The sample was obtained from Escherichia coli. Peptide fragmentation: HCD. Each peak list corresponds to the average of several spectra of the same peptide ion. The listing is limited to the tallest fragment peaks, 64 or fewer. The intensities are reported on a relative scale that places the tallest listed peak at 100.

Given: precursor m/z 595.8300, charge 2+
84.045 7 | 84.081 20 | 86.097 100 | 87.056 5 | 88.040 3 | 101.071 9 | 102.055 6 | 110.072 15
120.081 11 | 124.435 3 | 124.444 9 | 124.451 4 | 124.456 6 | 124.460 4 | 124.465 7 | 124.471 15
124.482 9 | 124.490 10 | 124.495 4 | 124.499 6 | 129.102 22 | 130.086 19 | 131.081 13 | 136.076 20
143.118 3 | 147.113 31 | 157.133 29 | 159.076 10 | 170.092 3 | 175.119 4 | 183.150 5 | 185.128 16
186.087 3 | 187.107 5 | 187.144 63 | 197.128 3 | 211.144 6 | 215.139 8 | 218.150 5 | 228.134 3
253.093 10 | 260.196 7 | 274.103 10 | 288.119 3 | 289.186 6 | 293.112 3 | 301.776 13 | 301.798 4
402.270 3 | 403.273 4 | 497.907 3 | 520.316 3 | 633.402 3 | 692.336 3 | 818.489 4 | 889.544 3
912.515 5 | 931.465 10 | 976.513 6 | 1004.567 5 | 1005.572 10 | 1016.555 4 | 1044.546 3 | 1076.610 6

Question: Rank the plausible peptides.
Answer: SADVYRPAAIK, 0.99

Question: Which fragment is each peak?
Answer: [(84.081, "immonium K-NH3"), (86.097, "immonium L/I"), (88.040, "immonium D"), (129.102, "y_1-H2O"), (130.086, "y_1-NH3"), (131.081, "a_2"), (136.076, "immonium Y"), (147.113, "y_1"), (159.076, "b_2"), (260.196, "y_2"), (274.103, "b_3"), (402.270, "y_4"), (692.336, "b_6"), (818.489, "y_7"), (931.465, "b_9"), (1016.555, "a_10"), (1044.546, "b_10")]

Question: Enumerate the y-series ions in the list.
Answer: y1, y2, y4 and y7.

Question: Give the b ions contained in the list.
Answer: b2, b3, b6, b9 and b10.

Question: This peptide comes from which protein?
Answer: Signal recognition particle protein (ffh, P0AGD7), residues 136 to 146.